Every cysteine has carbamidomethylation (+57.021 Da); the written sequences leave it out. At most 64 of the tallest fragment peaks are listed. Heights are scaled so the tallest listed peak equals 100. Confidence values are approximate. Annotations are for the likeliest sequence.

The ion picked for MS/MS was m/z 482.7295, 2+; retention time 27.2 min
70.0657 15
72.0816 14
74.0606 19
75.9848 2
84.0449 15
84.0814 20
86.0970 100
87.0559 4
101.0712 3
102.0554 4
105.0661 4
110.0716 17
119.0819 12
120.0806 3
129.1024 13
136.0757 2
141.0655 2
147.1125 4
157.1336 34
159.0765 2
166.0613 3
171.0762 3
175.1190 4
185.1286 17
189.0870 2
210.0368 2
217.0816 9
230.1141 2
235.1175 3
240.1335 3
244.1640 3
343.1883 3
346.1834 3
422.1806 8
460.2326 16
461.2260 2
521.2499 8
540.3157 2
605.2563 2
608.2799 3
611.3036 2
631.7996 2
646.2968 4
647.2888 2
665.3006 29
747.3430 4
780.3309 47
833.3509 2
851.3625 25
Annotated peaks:
  175.1190 y1 +R
  422.1806 y3 +SC
  521.2499 y4 +V
  608.2799 y5 +S
  665.3006 y6 +G
  780.3309 y7 +D
  851.3625 y8 +A
  185.1286 b2 +IA
  647.2888 y6-H2O
  833.3509 y8-H2O
  157.1336 a2
  72.0816 immonium V
  86.0970 immonium L/I
Likeliest peptide: IADGSVSCR
Probability correct: 99%
Formula: C37H65N13O15S; Explained intensity: 58%; Measured neutral mass: 963.444 Da; Cleavage: one end was not made by the enzyme

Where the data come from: Proteins were cut into peptides with trypsin. Instrument: Q Exactive Plus.